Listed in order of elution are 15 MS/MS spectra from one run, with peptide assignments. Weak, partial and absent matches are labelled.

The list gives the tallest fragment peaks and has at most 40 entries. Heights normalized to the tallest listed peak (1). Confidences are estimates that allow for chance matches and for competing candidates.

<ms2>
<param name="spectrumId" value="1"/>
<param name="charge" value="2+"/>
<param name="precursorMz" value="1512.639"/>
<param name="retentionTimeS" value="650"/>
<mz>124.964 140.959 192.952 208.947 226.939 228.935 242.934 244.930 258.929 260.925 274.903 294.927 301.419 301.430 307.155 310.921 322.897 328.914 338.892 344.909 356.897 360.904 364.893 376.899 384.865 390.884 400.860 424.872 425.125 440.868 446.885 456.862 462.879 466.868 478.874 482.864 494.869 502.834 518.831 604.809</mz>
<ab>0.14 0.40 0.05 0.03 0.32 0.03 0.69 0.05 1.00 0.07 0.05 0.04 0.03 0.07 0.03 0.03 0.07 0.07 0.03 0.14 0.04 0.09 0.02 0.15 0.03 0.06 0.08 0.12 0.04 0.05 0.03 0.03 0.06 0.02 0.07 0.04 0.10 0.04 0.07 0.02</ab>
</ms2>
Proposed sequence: no confident match
Observed mass: 3023.263 Da

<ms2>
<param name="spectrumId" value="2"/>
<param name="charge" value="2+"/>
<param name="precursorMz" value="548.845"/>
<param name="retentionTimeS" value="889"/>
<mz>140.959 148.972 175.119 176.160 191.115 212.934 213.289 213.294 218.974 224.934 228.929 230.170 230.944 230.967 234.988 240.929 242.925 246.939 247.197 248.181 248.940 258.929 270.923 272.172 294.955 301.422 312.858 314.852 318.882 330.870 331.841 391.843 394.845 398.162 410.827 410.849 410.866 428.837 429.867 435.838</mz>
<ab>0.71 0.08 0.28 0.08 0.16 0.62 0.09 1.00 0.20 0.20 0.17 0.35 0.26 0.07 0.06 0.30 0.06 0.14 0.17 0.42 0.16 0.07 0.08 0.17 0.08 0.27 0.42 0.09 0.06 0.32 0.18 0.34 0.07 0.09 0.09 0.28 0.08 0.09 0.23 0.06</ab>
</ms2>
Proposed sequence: not identified
Observed mass: 1095.675 Da

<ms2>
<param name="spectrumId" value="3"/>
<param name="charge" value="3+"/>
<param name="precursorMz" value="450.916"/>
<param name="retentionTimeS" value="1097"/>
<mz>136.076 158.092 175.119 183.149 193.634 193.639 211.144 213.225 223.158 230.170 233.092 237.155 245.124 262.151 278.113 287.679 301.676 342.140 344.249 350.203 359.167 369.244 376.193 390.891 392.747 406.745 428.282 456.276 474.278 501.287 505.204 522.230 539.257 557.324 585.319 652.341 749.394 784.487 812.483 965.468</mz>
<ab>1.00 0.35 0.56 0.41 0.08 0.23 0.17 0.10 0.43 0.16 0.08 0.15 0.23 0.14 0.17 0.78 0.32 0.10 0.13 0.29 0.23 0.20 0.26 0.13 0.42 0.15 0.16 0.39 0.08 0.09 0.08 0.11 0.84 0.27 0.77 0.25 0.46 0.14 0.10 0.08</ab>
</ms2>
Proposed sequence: unidentified
Observed mass: 1349.726 Da

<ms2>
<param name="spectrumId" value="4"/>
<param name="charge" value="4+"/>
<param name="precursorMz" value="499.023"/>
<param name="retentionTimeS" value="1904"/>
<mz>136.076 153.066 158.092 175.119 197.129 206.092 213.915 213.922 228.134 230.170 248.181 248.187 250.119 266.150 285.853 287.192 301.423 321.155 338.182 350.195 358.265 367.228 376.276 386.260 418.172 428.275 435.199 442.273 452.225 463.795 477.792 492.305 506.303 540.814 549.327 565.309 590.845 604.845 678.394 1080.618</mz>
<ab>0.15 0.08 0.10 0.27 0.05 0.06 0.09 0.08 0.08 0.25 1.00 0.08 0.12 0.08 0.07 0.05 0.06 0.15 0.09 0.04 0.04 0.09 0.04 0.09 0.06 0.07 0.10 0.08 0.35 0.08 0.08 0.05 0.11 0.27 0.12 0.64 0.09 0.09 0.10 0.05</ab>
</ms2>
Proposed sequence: unidentified
Observed mass: 1992.063 Da

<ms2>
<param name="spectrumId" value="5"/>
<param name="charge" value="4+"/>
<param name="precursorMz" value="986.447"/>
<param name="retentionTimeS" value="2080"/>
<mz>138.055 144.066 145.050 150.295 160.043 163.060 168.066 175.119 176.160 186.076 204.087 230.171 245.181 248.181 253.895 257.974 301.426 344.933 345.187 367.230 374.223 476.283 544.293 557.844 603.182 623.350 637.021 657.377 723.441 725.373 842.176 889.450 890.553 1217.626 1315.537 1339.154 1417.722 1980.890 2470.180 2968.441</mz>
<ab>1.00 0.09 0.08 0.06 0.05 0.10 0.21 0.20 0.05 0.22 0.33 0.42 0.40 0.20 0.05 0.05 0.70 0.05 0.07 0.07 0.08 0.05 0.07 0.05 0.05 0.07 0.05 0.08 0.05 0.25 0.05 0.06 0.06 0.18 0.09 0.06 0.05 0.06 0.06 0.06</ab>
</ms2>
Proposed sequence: unassigned
Observed mass: 3941.759 Da

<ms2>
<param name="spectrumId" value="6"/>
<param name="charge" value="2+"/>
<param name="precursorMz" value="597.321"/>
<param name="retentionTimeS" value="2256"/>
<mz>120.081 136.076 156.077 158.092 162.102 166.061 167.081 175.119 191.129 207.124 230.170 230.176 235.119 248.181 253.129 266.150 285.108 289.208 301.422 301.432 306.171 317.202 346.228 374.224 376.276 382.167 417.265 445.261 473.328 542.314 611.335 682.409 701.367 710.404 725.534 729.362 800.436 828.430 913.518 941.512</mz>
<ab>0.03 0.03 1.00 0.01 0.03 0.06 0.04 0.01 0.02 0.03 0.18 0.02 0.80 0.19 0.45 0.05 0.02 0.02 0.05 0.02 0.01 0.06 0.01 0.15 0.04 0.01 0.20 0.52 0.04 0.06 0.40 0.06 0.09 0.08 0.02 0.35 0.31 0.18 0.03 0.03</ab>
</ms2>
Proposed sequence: no peptide assigned
Observed mass: 1192.627 Da

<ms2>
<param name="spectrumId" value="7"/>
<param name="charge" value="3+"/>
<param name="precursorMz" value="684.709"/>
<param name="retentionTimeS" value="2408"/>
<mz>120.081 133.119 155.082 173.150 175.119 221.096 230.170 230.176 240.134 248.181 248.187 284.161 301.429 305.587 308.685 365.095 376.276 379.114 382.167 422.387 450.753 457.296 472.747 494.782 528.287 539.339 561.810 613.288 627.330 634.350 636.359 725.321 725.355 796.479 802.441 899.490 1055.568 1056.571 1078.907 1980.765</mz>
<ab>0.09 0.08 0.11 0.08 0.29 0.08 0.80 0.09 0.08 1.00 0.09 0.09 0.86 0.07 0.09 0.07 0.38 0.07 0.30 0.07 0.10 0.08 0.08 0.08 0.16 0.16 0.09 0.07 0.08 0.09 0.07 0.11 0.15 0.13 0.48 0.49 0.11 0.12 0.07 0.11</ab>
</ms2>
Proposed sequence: unidentified
Observed mass: 2051.105 Da

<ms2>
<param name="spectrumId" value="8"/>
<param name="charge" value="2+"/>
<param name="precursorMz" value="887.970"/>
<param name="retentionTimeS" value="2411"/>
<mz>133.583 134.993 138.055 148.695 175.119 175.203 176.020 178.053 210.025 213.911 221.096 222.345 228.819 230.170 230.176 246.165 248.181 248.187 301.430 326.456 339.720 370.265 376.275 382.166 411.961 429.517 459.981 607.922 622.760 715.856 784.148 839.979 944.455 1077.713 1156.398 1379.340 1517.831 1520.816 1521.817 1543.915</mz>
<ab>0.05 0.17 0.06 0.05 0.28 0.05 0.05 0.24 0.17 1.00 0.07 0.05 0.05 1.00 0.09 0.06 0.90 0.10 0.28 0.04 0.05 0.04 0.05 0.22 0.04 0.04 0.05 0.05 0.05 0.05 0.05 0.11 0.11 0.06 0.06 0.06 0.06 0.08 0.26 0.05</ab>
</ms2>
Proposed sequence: none found
Observed mass: 1773.925 Da

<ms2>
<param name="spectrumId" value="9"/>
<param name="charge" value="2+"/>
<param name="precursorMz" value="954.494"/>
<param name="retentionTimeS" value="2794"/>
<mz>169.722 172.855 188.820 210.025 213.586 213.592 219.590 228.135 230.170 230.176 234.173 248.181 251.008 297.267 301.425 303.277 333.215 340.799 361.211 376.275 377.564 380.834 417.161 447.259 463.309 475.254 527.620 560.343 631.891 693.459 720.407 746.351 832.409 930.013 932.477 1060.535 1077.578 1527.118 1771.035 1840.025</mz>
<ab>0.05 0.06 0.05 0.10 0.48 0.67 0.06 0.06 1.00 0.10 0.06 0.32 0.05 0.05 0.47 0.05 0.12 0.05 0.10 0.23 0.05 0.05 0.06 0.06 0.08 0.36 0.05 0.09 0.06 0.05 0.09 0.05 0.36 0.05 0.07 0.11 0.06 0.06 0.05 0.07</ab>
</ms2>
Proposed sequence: [+229.1629]-MNIEDVQEEQSK[+229.1629] - 85%
Monoisotopic mass: 1906.9712 Da | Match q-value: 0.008 | Protein match: Nucleolar protein 14 (Nop14, Q8R3N1) | Observed mass: 1906.973 Da
Assignments: 230.170: intact tag | 832.409: b5 | 475.254: b2 | 376.275: y1 | 333.215: a1 | 361.211: b1 | 560.343: a3 | 720.407: y4 | 463.309: y2 | 447.259: a2

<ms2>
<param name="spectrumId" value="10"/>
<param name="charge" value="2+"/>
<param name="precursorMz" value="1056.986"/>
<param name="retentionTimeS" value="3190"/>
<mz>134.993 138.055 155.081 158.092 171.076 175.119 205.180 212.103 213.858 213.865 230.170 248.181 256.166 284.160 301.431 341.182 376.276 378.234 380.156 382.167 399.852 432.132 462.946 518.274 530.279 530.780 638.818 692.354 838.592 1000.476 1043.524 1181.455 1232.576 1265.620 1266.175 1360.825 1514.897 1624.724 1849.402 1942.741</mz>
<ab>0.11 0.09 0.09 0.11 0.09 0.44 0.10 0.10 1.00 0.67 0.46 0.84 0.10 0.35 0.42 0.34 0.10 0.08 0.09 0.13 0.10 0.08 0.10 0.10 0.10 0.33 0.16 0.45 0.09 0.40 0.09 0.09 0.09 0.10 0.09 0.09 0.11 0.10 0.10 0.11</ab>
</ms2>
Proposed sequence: no reliable match
Observed mass: 2111.957 Da

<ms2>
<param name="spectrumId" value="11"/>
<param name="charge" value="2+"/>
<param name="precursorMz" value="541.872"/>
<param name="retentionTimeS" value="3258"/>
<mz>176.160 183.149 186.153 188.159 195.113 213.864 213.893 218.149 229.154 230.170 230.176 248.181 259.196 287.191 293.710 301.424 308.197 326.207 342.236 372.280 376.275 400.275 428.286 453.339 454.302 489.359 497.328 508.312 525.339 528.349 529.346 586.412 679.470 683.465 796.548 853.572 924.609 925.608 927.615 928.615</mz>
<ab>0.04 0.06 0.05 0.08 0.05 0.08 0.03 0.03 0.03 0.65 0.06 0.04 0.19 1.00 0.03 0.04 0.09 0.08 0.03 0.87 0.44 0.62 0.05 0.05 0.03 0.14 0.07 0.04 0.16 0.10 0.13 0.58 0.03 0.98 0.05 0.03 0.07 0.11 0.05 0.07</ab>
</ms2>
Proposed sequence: no confident match
Observed mass: 1081.729 Da

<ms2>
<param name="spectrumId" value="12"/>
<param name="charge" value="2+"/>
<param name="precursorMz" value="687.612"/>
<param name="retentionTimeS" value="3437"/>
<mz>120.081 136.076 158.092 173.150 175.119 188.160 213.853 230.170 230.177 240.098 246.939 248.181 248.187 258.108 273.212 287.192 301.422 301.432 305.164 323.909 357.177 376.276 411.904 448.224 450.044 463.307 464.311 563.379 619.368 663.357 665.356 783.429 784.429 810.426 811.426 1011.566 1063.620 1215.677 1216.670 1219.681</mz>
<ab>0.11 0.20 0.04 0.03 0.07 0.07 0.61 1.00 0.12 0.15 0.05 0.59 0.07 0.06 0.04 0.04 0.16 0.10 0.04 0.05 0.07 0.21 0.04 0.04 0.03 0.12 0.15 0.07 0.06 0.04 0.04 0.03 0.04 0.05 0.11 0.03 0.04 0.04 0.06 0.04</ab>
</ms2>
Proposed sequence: none found
Observed mass: 1373.209 Da

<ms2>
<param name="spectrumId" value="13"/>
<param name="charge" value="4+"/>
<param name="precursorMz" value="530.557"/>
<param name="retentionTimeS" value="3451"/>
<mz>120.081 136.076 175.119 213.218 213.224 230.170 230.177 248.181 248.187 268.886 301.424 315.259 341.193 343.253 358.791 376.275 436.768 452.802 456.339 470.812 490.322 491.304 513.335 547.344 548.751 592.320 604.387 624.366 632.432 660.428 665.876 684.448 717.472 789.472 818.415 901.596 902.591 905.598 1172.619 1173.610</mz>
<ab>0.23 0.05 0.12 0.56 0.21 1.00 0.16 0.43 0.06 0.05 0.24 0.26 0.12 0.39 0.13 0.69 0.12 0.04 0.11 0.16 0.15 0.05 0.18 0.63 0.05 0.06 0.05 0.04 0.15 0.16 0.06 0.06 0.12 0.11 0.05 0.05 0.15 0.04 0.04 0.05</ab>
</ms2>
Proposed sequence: [+229.1629]-LFGLEPSRPPGPEHK[+229.1629] - 95%
Monoisotopic mass: 2118.1992 Da | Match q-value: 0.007 | Protein match: Trinucleotide repeat-containing gene 18 protein (Tnrc18, Q80WC3) | Observed mass: 2118.199 Da
Assignments: 230.170: intact tag | 376.275: y1 | 547.344: b3 | 343.253: b1 | 315.259: a1 | 120.081: imm. F | 513.335: y2 | 660.428: b4 | 632.432: a4 | 490.322: b2 | 341.193: int PSR | 789.472: b5 | 592.320: int PSRPPG | 665.876: y10²⁺ | 624.366: y3-H2O

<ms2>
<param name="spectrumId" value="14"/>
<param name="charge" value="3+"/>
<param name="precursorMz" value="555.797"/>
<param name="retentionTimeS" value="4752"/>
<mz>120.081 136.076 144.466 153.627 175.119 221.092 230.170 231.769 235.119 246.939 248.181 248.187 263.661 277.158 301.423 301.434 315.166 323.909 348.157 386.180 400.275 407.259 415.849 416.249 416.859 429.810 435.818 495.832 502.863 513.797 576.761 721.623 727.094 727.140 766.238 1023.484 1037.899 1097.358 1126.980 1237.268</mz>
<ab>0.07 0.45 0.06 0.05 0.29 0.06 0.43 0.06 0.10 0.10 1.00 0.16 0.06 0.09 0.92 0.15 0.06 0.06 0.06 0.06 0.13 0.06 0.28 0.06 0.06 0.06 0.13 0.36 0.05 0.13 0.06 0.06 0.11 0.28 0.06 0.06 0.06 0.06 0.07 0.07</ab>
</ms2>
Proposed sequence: no reliable match
Observed mass: 1664.369 Da

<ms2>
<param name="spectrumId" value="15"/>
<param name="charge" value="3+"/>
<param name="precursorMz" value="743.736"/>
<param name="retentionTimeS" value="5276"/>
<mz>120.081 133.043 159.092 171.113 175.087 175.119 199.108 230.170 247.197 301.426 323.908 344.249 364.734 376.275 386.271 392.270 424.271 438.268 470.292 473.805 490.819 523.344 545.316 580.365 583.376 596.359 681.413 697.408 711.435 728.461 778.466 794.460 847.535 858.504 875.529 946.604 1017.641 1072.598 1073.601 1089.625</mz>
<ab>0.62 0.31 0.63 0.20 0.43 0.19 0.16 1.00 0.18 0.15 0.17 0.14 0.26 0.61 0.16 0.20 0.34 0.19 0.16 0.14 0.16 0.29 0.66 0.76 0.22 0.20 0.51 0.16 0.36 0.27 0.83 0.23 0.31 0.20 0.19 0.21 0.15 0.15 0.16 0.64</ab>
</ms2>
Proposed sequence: no reliable match
Observed mass: 2228.186 Da

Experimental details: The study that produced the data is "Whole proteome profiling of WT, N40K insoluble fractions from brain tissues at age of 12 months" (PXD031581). This sample is of Mus musculus origin. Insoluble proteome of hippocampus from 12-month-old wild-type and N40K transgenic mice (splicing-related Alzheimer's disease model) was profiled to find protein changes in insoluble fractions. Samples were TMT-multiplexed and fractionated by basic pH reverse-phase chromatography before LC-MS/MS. Recorded for this sample: run type: fraction series; material: hippocampus; time: 12 months of age; extract: RIPA-insoluble fraction (8 M urea, 2% SDS); tmt mix: wild type and N40K transgenic; fraction: 28. Digested with trypsin. Spectra were recorded on Q Exactive HF using HCD fragmentation.